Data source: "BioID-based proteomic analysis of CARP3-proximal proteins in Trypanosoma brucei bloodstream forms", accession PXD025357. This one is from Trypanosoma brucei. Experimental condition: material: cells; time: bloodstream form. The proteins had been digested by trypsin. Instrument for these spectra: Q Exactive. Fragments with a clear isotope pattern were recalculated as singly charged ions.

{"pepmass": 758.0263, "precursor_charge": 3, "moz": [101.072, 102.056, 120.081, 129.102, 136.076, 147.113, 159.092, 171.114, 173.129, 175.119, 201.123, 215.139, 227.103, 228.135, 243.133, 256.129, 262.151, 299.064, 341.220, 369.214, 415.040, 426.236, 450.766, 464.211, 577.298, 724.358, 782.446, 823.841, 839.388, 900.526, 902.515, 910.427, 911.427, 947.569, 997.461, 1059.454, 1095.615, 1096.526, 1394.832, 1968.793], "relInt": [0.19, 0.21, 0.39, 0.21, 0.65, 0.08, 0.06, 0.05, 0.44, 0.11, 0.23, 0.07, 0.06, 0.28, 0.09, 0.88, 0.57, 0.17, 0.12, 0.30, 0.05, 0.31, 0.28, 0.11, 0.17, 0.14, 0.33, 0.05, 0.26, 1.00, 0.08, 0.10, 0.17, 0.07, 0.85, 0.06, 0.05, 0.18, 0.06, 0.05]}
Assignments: 175.119 [y1 +R]; 262.151 [y2 +S]; 464.211 [y4 +SD]; 577.298 [y5 +I]; 724.358 [y6 +F]; 839.388 [y7 +D]; 910.427 [y8 +A]; 997.461 [y9 +S]; 1096.526 [y10 +V]; 256.129 [b2 +[+27.9949]-NI]; 369.214 [b3 +L]; 426.236 [b4 +G]; 228.135 [a2]; 341.220 [a3]; 171.114 [internal LG]; 173.129 [internal IS-CO]; 201.123 [internal IS]; 215.139 [internal EL-CO]; 243.133 [internal EL]; 102.056 [immonium E]; 120.081 [immonium F]; 136.076 [immonium Y]
Best match: [+27.9949]-NILGYTDEELVSADFISDSR, probable
Elemental formula: C98H150N24O38; Mass error: +1.2 ppm; Cleavages seen: 12 of 19; Taxon: Trypanosoma brucei; Neutral mass: 2271.057 Da; Stretches of unproven order: N1-I2, Y5-L10, S17-D18